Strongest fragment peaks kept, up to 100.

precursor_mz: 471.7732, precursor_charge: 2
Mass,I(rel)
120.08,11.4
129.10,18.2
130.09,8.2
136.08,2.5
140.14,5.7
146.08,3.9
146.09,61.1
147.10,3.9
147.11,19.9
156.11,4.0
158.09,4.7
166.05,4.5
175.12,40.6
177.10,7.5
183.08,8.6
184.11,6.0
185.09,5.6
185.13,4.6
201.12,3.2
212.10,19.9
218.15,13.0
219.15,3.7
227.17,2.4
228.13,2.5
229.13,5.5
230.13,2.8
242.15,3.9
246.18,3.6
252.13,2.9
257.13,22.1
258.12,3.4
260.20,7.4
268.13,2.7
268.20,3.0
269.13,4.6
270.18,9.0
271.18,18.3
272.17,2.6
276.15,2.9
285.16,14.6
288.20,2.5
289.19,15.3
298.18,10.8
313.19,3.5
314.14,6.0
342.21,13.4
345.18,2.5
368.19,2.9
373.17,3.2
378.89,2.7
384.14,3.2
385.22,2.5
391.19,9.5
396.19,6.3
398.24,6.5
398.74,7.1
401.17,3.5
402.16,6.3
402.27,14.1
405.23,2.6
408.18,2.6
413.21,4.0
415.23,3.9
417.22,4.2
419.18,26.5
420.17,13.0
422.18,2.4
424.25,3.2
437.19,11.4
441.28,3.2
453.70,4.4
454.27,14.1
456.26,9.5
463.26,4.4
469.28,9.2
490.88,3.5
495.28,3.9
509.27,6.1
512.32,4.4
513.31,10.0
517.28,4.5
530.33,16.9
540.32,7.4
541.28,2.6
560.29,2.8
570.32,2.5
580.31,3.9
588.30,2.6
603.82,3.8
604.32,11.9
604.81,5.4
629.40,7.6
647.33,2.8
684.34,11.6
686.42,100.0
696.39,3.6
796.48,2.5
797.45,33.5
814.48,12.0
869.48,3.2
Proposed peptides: {"(cam)-AQGVQLAAK": 0.90}
Monoisotopic mass: 941.5294 Da | Precursor mass error: +2.6 ppm | Matched intensity: 42% | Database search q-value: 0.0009 | Order not shown by the fragments: none
Annotation:
m/z 129.10: y1-18
m/z 130.09: y1-17
m/z 147.11: y1
m/z 201.12: y2-17
m/z 218.15: y2
m/z 229.13: a2
m/z 257.13: b2
m/z 271.18: y3-18
m/z 285.16: internal-QGV
m/z 289.19: y3
m/z 313.19: internal-QLA
m/z 314.14: b3
m/z 385.22: a4
m/z 396.19: b4-17
m/z 398.24: internal-GVQL
m/z 402.27: y4
m/z 413.21: b4
m/z 463.26: prec-17^2
m/z 513.31: y5-17
m/z 530.33: y5
m/z 541.28: b5
m/z 629.40: y6
m/z 686.42: y7
m/z 797.45: y8-17
m/z 814.48: y8

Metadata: Digestion of the proteins employed trypsin. Instrument: LTQ Orbitrap Elite (fragmentation by HCD).